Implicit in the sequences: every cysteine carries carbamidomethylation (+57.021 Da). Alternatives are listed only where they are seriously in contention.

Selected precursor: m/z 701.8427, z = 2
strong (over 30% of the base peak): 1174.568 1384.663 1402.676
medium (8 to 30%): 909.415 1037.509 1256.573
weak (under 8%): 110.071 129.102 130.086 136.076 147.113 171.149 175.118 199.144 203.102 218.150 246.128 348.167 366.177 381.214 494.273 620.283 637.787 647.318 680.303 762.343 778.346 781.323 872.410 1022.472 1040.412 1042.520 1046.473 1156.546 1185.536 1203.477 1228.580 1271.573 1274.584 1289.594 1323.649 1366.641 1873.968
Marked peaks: y1 +K = 147.113 | y2 +A = 218.150 | y3 +Y = 381.214 | y6 +D(na)LM = 762.343 | y7 +F = 909.415 | y8 +K = 1037.509 | y9 +H = 1174.568 | y10 +D = 1289.594 | b3 +LDH = 366.177 | b4 +K = 494.273 | b6 +FD(na) = 778.346 | b8 +LM = 1022.472 | b9 +Y = 1185.536 | b10 +A = 1256.573 | y1-H2O = 129.102 | y1-NH3 = 130.086 | y10-H2O = 1271.573 | b3-H2O = 348.167 | b10-NH3^2 = 620.283 | a10 = 1228.580 | parent = 1402.676 | imm. H = 110.071 | imm. Y = 136.076
Best match: LDHKFDLMYAK plus a sodium ion in place of a proton (+21.982 Da), site not determined, fairly confident, 90%

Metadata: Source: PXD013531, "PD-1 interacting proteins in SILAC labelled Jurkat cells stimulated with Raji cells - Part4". Sample source (organism): Homo sapiens. Jurkat-PD-1-OST cells mixed with SILAC heavy (Lys8/Arg10) Raji cells plus SEE, lysed in n-dodecyl-β-maltoside, Strep-Tactin affinity purification, trypsin digestion; Orbitrap Fusion Lumos HCD data-dependent acquisition. Experimental condition: strain: Jurkat T cells with heavy-labelled Raji B cells; material: PD-1-OST affinity-purified complexes from cell lysate; extract: Strep-Tactin affinity purification. The protein sample was treated with trypsin for digestion. Acquisition was done on Orbitrap Fusion Lumos. Fragment peaks have been charge-reduced to 1+ wherever their charge could be determined.